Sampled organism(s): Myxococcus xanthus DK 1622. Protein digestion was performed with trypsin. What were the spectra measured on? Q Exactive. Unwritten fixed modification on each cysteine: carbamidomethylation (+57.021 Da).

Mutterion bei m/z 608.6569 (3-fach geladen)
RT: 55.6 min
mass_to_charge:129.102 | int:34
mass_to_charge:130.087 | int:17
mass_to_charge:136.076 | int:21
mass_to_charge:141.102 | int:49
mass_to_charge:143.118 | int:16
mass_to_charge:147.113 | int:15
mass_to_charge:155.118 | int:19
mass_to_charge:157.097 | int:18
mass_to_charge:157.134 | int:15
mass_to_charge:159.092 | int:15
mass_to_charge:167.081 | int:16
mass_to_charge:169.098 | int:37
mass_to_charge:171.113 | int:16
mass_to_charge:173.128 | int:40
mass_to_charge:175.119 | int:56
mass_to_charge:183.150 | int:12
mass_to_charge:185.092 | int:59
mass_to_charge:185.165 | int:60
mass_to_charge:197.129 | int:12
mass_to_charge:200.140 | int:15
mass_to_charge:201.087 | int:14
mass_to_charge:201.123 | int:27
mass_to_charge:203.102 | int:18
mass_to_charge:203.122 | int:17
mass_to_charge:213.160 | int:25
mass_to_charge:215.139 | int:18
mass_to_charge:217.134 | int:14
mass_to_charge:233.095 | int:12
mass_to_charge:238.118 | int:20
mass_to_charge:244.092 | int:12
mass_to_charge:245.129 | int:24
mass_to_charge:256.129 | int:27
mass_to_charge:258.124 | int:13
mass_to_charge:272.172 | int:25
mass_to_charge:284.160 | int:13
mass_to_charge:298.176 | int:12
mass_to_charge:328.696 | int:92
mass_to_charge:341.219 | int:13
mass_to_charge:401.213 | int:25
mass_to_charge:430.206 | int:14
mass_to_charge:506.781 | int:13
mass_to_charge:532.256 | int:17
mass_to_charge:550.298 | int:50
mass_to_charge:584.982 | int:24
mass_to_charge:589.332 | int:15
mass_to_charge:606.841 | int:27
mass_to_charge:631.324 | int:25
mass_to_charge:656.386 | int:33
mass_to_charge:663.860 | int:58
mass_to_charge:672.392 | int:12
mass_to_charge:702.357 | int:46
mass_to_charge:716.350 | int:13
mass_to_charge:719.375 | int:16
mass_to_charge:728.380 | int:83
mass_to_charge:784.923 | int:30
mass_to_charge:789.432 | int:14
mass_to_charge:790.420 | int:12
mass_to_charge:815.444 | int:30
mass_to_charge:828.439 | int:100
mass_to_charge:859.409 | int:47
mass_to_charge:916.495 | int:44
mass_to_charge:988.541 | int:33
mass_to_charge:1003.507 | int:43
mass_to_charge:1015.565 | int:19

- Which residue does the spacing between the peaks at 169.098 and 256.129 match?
  With a residue mass of 87.032, serine (S) matches the gap of 87.031.

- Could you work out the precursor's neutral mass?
  It comes to 1822.949 Da, via (m/z − 1.00728) × 3.

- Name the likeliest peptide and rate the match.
  - APSIENISLGADVRPER | high, 99%

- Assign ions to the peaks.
  141.102 (a2), 143.118 (internal-LG-CO), 157.097 (internal-PS-CO), 167.081 (internal-PS-H2O), 169.098 (b2), 171.113 (internal-LG), 173.128 (internal-SI-CO), 175.119 (y1), 185.092 (internal-PS), 201.123 (internal-SI), 238.118 (b3-H2O), 244.092 (internal-EN), 256.129 (b3), 298.176 (internal-PSI), 328.696 (y5²⁺), 401.213 (y3), 506.781 (y9²⁺), 550.298 (y10²⁺), 584.982 (y16³⁺), 606.841 (y11²⁺), 656.386 (y5), 663.860 (y12²⁺), 719.375 (y13-H2O²⁺), 728.380 (y13²⁺), 784.923 (y14²⁺), 828.439 (y15²⁺)